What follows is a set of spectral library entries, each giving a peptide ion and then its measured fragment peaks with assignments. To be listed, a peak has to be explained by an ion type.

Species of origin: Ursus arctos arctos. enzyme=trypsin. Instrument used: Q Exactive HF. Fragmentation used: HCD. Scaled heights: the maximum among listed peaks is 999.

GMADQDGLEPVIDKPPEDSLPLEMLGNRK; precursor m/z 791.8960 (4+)
244.092,198 [DQ internal]
244.129,97 [DK internal]
260.107,153 [b3]
286.140,141 [DGL internal]
310.212,135 [PVI internal]
340.187,105 [LEP internal]
375.133,102 [b4]
425.240,261 [PVID internal]
439.182,95 [PPED internal]
474.278,279 [y4]
529.296,483 [y9++]
553.335,261 [PVIDK internal]
587.365,201 [y5]
718.404,299 [y6]
750.073,221 [y20+++]
750.406,353 [y20+++ isotope]
799.914,114 [y14++]
847.445,321 [y7]
848.442,997 [y15++]
912.491,245 [y16++]
960.532,165 [y8]
970.002,121 [y17++]
970.502,168 [y17++ isotope]
1026.543,146 [y18++]
1057.583,999 [y9]
1124.611,583 [y20++]
1189.133,98 [y21++]
1257.697,171 [y11]
1598.823,116 [y14]
1695.876,489 [y15]
Confidence: confident, 99%

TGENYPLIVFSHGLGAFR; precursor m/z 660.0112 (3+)
136.076,297 [Imm-Y]
159.077,293 [b2]
175.119,129 [y1]
183.149,310 [PL-CO internal]
187.071,93 [GE internal]
211.144,507 [PL internal]
242.150,99 [LGA internal]
244.093,193 [EN internal]
288.118,127 [b3]
301.115,99 [GEN internal]
324.228,292 [PLI internal]
402.162,101 [b4]
423.295,90 [PLIV internal]
496.263,151 [y9++]
545.795,130 [y10++]
565.223,111 [b5]
602.337,160 [y11++]
620.353,371 [y6]
707.404,373 [y13++]
757.414,253 [y7]
844.443,432 [y8]
991.516,999 [y9]
1090.580,679 [y10]
1203.664,293 [y11]
1413.797,144 [y13]
Confidence: confident, 99%

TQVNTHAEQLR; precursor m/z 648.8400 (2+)
175.119,155 [y1]
212.103,58 [b2-H2O]
230.113,999 [b2]
288.203,57 [y2]
329.181,127 [b3]
377.203,123 [y6++]
416.262,116 [y3]
427.729,91 [y7++]
476.234,76 [y8-NH3++]
484.748,136 [y8++]
525.278,54 [y9-H2O++]
525.773,59 [y9-NH3++]
534.283,273 [y9++]
545.305,173 [y4]
589.311,55 [y10-H2O++]
589.801,123 [y10-NH3++]
616.341,461 [y5]
639.830,101 [p-H2O++]
640.324,137 [p-NH3++]
753.400,501 [y6]
854.446,324 [y7]
951.467,107 [y8-NH3]
968.491,701 [y8]
1050.536,86 [y9-NH3]
1067.559,635 [y9]
Confidence: fairly confident, 90%

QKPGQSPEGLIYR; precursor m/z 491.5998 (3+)
102.056,75 [Imm-E]
136.076,100 [Imm-Y]
155.082,60 [PG internal]
157.097,55 [SP-CO internal]
175.119,209 [y1]
185.093,64 [SP internal]
199.107,122 [PE-CO internal]
227.102,158 [PE internal]
239.150,273 [b2-H2O]
240.134,251 [b2-NH3]
283.140,258 [PGQ internal]
321.155,126 [y2-NH3]
338.182,243 [y2]
370.172,157 [PGQS internal]
415.232,83 [y7-H2O++]
424.237,238 [y7++]
451.266,397 [y3]
522.271,56 [b5-NH3]
564.354,127 [y4]
608.312,73 [b6-H2O]
609.301,153 [b6-NH3]
621.373,999 [y5]
732.404,241 [y6-H2O]
750.415,474 [y6]
847.468,598 [y7]
934.498,131 [y8]
1119.575,61 [y10]
Confidence: confident, 99%

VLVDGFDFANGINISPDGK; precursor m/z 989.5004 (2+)
185.165,717 [a2]
204.135,294 [y2]
213.160,900 [b2]
272.127,157 [VDG internal]
320.125,174 [DGF internal]
341.219,111 [INI internal]
385.210,94 [LVDG internal]
398.204,117 [y4-H2O]
416.214,879 [y4]
419.194,122 [VDGF internal]
435.152,129 [DGFD internal]
485.238,126 [y5-H2O]
503.246,999 [y5]
616.327,151 [y6]
713.352,118 [y7-NH3]
730.374,582 [y7]
746.372,92 [b7]
900.484,300 [y9]
997.494,87 [y10-NH3]
1014.526,363 [y10]
1085.561,356 [y11]
1232.626,243 [y12]
1347.656,311 [y13]
1494.728,98 [y14]
1551.754,216 [y15]
1666.770,230 [y16]
Confidence: confident, 99%